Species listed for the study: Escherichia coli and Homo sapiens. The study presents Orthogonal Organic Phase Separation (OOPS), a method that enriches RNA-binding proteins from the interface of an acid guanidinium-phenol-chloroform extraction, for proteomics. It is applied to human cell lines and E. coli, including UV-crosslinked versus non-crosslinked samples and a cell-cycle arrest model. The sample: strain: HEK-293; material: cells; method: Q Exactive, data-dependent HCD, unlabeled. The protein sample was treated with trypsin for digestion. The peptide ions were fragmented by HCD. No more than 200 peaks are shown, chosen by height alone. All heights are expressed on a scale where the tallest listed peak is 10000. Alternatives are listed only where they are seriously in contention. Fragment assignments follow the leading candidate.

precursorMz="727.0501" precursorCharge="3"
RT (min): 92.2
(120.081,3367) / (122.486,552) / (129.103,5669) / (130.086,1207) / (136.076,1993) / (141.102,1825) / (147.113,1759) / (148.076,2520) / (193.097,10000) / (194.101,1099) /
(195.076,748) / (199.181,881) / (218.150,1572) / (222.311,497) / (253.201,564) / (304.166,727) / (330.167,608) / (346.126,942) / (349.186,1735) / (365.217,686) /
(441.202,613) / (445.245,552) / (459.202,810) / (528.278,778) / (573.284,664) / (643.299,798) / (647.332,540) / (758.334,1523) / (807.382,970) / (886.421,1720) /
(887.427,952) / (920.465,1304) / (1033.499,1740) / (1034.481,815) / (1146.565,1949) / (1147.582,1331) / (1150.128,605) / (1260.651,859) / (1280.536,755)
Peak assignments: 147.113 y(1) +K | 218.150 y(2) +A | 365.217 y(3) +F | 528.278 y(4) +Y | 643.299 y(5) +D | 758.334 y(6) +D | 886.421 y(7) +K | 1033.499 y(8) +F | 1146.565 y(9) +L | 349.186 b(2) +[Carbamidomethyl]-YK | 807.382 b(6) | 920.465 b(7) +L | 129.103 y(1)-H2O | 130.086 y(1)-NH3 | 193.097 a(1) | 330.167 int. TDL | 459.202 int. ETDL | 120.081 Imm-F | 136.076 Imm-Y | 194.101 a(1) isotope | 887.427 y(7) isotope
Ranking:
* [Carbamidomethyl]-YKETDLLILFKDDYFAK, 0.60
* YK[Carbamidomethyl]ETDLLILFKDDYFAK, 0.15
The peaks do not settle the modification site.
Observed mass: 2178.128 Da